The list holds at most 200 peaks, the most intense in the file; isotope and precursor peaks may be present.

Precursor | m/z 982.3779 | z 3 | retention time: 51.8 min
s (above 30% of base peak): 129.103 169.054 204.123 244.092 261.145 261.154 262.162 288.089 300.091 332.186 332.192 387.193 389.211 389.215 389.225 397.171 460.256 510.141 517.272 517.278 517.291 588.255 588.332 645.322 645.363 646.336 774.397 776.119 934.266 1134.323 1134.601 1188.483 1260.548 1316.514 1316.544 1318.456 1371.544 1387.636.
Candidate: AEGEDDDDDGDLAAAAGADS[+79.9663]DDEGAGAGAGGK (confidence 90%)
Monoisotopic mass: 2944.0640 Da
Mass error: +16.3 ppm
Cleavages seen: 8 of 31
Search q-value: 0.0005
Source protein: RNA helicase (CHLRE_12g526850v5, A0A2K3D4J1)
Residues: 475-506
Precursor neutral mass: 2944.112 Da
Order not shown by the fragments: A1-D11, L12-A13, A14-E23, G24-A25, G30-K32
Identified fragments: 129.103 is y1-H2O | 244.092 is int GAD | 261.154 is y3 | 332.192 is y4 | 389.215 is y5 | 460.256 is y6 | 517.272 is y7 | 645.322 is y9 | 1134.323 is b11 | 1188.483 is y14-H3PO4 | 1316.544 is y16-H3PO4 | 1318.456 is b13

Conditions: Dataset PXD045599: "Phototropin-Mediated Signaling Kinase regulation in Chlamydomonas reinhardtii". The sample derives from Chlamydomonas reinhardtii. Phosphoproteomics of Chlamydomonas reinhardtii wild type and phototropin mutant cells to find kinases in the phototropin signaling pathway. Cells were dark acclimated and then exposed to blue light. Protein digestion was performed with trypsin. The spectra were recorded on TripleTOF 5600.